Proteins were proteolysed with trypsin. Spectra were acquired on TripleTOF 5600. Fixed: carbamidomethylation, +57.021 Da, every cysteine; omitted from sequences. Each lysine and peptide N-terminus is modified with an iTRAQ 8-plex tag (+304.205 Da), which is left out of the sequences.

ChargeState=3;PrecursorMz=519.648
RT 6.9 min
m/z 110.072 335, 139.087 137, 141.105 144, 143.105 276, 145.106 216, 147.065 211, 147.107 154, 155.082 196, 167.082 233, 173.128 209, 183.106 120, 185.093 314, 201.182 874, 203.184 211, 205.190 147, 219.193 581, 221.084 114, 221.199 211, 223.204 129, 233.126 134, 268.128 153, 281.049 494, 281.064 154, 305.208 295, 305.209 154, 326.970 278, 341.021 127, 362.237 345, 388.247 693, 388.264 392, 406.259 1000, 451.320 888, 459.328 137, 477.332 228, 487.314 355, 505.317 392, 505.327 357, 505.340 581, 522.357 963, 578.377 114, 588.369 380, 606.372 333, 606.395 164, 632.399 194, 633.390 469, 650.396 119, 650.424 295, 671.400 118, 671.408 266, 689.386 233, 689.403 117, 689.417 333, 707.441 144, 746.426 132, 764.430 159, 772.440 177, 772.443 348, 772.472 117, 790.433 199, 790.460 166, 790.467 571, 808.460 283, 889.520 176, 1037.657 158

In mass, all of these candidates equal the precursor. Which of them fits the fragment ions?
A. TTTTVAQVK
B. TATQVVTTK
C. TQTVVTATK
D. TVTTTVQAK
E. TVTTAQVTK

Best fit: D
Matched b and y ion counts: 3 for A, 2 for B, 2 for C, 8 for D and 5 for E.

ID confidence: 99%
Matched peaks: 305.209 is tag ion | 406.259 is b1+ | 451.320 is y1+ | 477.332 is a2+ | 487.314 is b2-H2O+ | 505.327 is b2+ | 522.357 is y2+ | 578.377 is a3+ | 588.369 is b3-H2O+ | 606.372 is b3+ | 632.399 is y3-H2O+ | 633.390 is y3-NH3+ | 650.424 is y3+ | 689.417 is b4-H2O+ | 707.441 is b4+ | 790.460 is b5-H2O+ | 808.460 is b5+ | 889.520 is b6-H2O+